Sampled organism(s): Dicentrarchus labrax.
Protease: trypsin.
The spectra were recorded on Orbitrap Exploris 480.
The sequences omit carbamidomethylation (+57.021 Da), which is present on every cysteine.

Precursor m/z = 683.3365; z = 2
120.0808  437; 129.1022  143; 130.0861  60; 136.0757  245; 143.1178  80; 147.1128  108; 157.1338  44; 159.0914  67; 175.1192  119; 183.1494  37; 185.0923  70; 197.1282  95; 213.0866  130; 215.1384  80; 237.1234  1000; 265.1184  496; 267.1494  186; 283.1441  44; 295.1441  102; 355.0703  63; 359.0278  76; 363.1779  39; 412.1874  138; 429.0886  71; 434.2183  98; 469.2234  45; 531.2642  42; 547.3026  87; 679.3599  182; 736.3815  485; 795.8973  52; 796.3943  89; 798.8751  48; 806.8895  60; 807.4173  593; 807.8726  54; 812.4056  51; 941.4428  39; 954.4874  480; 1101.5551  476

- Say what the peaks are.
  y1 +R	175.1192
y3 +YM	469.2234
y5 +PI	679.3599
y6 +G	736.3815
y7 +A	807.4173
y8 +F	954.4874
y9 +F	1101.5551
b2 +TY	265.1184
b3 +F	412.1874
a2	237.1234
internal-FF-28	267.1494
internal-FF	295.1441
imm. F	120.0808
imm. Y	136.0757

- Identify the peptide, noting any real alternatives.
  TYFFAGPIYMR
Conf.: 0.99
Other contenders: none